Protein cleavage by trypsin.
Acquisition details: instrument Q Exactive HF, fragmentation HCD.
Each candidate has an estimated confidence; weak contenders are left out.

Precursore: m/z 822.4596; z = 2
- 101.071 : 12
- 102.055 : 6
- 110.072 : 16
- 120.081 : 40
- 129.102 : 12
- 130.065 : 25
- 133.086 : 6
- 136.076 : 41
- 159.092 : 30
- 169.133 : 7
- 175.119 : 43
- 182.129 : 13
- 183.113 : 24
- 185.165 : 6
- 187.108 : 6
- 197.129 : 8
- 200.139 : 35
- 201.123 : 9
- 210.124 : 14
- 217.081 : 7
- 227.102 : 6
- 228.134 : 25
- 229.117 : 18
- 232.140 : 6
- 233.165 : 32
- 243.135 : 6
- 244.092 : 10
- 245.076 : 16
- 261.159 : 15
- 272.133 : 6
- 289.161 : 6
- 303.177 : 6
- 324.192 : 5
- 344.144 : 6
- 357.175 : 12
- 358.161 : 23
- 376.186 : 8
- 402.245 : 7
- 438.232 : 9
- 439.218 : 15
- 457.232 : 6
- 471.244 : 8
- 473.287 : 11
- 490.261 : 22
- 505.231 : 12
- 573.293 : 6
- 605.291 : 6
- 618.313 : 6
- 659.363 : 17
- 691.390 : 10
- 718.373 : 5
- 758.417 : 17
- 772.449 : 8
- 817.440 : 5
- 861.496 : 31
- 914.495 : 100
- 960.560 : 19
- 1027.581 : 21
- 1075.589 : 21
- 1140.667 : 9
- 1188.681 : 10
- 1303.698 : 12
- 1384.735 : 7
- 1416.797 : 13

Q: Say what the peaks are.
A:
175.119 → y(1)
232.140 → y(2)
303.177 → y(3)
691.390 → y(6)
861.496 → y(8)
960.560 → y(9)
1075.589 → y(10)
1188.681 → y(11)
1303.698 → y(12)
1416.797 → y(13)
228.134 → b(2)
210.124 → b(2)-H2O
324.192 → b(3)-NH3
438.232 → b(4)-H2O
439.218 → b(4)-NH3
101.071 → a(1)
200.139 → a(2)
344.144 → internal DLD
457.232 → internal IDLD
120.081 → F immonium

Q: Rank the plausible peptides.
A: {"QVIDLDVGLFQLAGR": "99%"}

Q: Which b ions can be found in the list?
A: b2.

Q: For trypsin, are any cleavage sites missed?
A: The peptide contains none.

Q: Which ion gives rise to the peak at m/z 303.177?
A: m/z: 303.177 | Ion: y(3) | Description: the last 3 residues (AGR), charge 1+